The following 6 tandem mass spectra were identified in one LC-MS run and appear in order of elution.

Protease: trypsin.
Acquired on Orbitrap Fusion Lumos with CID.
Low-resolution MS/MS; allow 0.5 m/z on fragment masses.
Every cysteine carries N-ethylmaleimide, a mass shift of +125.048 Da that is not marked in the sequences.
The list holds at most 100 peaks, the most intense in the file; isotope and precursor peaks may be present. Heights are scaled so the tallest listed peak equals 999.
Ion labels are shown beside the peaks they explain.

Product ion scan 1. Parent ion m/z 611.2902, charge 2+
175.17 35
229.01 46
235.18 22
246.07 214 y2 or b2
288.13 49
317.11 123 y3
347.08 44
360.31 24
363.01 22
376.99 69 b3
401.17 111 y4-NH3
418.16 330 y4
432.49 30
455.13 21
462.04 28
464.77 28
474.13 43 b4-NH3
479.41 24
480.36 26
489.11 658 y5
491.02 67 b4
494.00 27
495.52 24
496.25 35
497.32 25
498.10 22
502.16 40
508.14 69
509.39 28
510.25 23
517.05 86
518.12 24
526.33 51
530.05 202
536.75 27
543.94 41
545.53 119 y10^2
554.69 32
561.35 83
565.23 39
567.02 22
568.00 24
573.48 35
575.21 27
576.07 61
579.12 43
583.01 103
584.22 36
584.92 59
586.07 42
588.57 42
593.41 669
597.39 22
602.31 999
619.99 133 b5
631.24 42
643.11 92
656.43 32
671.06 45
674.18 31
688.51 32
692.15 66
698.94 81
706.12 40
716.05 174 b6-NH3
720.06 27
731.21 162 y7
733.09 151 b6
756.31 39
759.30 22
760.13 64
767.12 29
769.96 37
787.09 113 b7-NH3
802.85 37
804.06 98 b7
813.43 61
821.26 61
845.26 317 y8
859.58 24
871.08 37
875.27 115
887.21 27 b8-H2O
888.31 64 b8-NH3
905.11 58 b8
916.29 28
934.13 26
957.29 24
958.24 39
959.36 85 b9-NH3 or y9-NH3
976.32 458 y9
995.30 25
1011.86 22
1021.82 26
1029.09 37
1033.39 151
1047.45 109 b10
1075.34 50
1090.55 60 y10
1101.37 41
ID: MNMNEIATAAR
Estimated probability: 0.99

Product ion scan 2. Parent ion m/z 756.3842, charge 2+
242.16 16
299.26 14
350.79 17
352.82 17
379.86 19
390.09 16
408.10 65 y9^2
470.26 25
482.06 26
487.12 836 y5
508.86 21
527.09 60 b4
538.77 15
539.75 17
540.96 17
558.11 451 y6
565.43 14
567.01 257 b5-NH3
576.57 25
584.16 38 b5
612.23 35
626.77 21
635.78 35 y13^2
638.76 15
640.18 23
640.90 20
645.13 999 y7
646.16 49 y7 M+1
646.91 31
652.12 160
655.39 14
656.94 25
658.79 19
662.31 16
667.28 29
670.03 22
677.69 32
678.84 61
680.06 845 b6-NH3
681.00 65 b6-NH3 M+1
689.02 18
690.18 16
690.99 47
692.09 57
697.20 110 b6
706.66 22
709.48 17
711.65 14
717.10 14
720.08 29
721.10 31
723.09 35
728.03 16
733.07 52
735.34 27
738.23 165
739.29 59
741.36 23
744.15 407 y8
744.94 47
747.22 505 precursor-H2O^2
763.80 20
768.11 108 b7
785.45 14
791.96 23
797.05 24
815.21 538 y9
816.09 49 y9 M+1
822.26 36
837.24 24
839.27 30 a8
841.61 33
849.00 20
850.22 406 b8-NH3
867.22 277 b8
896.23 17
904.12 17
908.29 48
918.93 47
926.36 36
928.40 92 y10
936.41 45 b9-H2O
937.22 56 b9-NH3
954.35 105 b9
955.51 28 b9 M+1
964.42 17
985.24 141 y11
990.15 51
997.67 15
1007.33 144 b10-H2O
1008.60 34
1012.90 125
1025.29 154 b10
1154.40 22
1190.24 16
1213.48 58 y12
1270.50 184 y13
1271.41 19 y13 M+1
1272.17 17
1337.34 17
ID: QLGCGLAVSAPGSAR
Estimated probability: 0.99

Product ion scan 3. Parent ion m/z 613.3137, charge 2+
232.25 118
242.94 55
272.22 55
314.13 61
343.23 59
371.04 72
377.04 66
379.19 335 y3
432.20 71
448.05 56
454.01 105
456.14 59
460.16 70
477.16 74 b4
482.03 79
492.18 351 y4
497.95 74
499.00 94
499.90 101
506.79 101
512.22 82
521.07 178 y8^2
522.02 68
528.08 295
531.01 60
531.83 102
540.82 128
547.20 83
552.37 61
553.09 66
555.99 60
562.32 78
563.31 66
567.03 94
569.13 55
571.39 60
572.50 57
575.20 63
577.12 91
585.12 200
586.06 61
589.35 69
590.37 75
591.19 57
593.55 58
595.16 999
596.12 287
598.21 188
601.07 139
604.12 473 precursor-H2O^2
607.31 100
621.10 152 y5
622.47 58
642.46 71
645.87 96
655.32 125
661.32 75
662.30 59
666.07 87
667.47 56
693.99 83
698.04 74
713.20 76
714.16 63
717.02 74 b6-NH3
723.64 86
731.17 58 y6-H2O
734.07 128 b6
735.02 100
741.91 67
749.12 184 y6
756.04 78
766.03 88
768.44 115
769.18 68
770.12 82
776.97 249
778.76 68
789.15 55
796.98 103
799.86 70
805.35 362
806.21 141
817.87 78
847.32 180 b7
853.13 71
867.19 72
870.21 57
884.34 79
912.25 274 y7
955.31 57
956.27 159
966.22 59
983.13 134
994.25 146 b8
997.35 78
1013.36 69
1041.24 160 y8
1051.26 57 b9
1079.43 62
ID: ALEYQEIFGR
Estimated probability: 0.99

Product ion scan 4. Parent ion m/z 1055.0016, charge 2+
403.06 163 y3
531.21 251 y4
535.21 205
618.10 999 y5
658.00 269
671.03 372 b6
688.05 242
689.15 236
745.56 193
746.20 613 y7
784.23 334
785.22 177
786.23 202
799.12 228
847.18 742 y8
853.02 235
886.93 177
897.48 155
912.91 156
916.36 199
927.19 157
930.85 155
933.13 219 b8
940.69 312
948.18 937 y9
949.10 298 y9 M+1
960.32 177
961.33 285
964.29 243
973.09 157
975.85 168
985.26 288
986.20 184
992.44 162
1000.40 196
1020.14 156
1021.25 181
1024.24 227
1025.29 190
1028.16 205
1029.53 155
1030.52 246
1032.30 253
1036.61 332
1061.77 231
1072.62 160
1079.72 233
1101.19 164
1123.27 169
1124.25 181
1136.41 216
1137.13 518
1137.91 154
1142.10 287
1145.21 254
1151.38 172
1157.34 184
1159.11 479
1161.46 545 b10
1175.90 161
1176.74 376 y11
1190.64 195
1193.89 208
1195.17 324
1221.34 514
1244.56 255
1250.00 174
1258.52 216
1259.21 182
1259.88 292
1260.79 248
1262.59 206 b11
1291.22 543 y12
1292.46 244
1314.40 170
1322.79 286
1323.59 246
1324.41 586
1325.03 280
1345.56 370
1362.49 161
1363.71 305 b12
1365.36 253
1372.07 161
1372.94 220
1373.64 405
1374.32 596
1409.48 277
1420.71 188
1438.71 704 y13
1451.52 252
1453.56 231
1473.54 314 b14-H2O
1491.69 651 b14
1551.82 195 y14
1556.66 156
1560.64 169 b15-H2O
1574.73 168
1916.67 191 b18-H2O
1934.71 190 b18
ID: VAEEEIFDDITTGASQDIR
Estimated probability: 0.99

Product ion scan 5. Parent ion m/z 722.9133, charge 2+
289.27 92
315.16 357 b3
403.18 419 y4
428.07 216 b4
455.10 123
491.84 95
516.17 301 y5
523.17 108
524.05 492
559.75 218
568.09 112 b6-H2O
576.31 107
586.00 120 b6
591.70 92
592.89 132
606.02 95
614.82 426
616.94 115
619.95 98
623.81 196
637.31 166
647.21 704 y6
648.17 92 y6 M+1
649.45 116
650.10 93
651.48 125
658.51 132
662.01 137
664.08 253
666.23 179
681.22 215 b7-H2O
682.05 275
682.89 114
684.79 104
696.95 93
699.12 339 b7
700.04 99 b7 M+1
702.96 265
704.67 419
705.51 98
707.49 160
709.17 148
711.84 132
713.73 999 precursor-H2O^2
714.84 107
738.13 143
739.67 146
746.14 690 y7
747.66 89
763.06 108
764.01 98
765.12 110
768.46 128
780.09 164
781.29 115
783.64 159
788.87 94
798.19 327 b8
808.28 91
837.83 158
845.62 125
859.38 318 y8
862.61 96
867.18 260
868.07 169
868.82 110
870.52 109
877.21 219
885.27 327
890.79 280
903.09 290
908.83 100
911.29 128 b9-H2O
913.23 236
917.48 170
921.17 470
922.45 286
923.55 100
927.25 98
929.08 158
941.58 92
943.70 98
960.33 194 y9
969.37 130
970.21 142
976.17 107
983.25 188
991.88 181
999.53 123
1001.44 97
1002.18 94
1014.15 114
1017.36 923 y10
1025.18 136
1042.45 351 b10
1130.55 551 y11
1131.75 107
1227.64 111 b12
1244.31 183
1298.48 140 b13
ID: TNVLGTLVMLNAAK
Estimated probability: 0.99

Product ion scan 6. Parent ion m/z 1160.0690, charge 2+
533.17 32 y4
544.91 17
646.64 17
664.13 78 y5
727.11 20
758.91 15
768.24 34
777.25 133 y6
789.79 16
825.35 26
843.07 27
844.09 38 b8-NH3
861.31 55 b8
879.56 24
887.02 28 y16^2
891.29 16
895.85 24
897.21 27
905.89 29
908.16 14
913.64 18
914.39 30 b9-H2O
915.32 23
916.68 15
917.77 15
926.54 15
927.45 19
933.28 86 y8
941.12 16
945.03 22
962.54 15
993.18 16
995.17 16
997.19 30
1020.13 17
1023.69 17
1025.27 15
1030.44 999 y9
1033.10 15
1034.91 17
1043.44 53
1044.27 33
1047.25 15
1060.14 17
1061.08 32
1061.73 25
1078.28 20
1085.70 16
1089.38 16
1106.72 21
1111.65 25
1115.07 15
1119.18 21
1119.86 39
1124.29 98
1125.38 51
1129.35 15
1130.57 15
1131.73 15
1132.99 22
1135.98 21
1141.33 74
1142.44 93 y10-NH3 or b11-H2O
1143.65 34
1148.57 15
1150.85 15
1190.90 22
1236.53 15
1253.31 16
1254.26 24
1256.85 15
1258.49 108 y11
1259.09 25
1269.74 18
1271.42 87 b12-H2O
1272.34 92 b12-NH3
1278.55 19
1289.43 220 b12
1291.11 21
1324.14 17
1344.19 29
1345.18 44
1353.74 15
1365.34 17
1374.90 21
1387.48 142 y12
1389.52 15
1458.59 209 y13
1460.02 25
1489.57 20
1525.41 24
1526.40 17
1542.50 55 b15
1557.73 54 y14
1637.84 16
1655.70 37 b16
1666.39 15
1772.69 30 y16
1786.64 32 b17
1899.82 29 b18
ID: TNTTESQVAEVEPGVLMLNMR
Estimated probability: 0.99